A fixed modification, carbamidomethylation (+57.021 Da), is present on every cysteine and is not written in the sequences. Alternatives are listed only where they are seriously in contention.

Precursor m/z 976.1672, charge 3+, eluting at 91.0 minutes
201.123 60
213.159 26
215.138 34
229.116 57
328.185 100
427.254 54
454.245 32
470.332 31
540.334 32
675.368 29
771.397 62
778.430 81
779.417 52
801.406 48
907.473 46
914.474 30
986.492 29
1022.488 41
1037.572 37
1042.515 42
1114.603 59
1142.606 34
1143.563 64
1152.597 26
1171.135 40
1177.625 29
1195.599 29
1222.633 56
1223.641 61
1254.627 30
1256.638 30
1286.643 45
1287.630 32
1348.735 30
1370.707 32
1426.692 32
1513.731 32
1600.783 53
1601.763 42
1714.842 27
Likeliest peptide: APGGAEPLPEGLFWLLITGDVPNDAQVK with a sodium ion in place of a proton (+21.982 Da); the site is not settled - 0.40
Neutral mass: 2925.480 Da
Ions assigned: 771.397 is y7 | 1042.515 is y10 | 1143.563 is y11 | 1222.633 is y22++ | 1256.638 is y12 | 1370.707 is y26-H2O++ | 1426.692 is b14-H2O

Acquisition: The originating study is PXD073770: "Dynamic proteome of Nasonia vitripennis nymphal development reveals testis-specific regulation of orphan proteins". Sample origin: Nasonia vitripennis. Tissues crushed in liquid nitrogen, lysed in PBS with 0.1% SDS and protease inhibitors; 15 µg short-run SDS-PAGE, single band in-gel reduced, alkylated, trypsin-digested; label-free nanoLC-MS/MS on Q Exactive HF. Digested with trypsin. Acquisition was done on Q Exactive HF.